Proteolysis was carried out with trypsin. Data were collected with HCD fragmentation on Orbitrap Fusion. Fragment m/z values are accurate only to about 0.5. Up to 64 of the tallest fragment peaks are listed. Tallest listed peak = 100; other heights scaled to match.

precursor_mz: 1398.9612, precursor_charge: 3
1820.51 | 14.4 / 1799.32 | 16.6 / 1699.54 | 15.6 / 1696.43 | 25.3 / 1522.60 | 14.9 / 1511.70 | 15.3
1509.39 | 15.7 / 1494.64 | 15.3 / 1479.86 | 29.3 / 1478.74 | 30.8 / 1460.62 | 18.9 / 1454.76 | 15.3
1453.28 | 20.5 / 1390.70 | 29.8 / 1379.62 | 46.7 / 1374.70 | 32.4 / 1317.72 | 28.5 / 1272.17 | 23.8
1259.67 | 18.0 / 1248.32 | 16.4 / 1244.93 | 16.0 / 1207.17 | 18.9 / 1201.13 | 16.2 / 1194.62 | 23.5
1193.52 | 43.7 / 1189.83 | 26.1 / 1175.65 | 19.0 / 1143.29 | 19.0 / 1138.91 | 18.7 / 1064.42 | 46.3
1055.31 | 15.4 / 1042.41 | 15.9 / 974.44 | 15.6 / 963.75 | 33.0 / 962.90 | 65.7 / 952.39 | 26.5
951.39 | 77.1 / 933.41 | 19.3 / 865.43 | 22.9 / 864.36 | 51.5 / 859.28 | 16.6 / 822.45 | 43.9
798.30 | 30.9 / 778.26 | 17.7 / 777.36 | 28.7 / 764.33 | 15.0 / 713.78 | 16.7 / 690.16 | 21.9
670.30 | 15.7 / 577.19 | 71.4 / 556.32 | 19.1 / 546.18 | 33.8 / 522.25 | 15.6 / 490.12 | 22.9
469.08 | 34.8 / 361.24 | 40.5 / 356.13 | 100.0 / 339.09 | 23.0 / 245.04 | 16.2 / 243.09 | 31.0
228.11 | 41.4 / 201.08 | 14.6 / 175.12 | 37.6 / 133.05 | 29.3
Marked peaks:
  175.12 y1
  361.24 y2
  490.12 y3
  577.19 y4
  777.36 y6
  864.36 y7
  951.39 y8
  1064.42 y9
  1193.52 y10
  1379.62 y12
  1494.64 y13
  1478.74 y27^2
  1699.54 y31^2
  1820.51 y33^2
  228.11 b2
  356.13 b3
  469.08 b4
  556.32 b5
  670.30 b6
  798.30 b7
  933.41 y8-H2O
  339.09 b3-NH3
  690.16 y5 or y12^2
  962.90 b17^2 or y17^2
  778.26 y6 13C
  865.43 y7 13C
  952.39 y8 13C
  1194.62 y10 13C
Sequence: LNQLSNQVDNLRLADN[+0.9840]DSDGSPMDSDGEELSSSISEWR (55%); else LNQLSNQVDN[+0.9840]LRLADNDSDGSPMDSDGEELSSSISEWR (15%); else LNQLSNQVDNLR[+0.9840]LADNDSDGSPMDSDGEELSSSISEWR (15%)
Precursor neutral mass: 4193.862 Da